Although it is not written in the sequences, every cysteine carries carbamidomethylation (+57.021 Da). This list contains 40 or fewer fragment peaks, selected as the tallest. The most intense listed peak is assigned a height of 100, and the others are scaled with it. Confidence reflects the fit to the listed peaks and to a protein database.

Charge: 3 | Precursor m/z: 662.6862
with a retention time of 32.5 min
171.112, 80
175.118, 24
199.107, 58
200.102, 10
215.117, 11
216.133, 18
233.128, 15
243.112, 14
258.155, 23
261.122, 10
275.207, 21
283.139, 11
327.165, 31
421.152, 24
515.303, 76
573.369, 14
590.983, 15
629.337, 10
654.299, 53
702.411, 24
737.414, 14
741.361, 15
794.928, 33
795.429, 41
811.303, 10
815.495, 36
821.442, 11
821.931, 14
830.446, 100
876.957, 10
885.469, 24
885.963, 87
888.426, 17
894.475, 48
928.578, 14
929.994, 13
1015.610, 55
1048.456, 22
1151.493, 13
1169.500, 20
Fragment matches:
* 275.207 = y2 +KK
* 573.369 = y5 +NAL
* 702.411 = y6 +E
* 815.495 = y7 +I
* 928.578 = y8 +I
* 1015.610 = y9 +S
* 737.414 = y13²⁺
* 794.928 = y14²⁺ +D
* 830.446 = y15²⁺ +A
* 894.475 = y16²⁺ +Q
* 929.994 = y17²⁺ +A
* 199.107 = b2 +(+26.02)-TA
* 327.165 = b3 +Q
* 821.442 = y15-H2O²⁺
* 821.931 = y15-NH3²⁺
* 885.469 = y16-H2O²⁺
* 885.963 = y16-NH3²⁺
* 171.112 = a2
* 200.102 = internal AQ
* 216.133 = internal SK
* 795.429 = y14²⁺ isotope
Possible sequences:
1. (+26.02)-TAQADENSKSIIENALKK [70%]

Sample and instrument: Sampled organism(s): Flavobacterium johnsoniae UW101. Conditions of this sample: strain: UW101; extract: SDS-PAGE gel bands, trypsin digest. For digestion, trypsin was used. Note that the instrument was Orbitrap Fusion Lumos.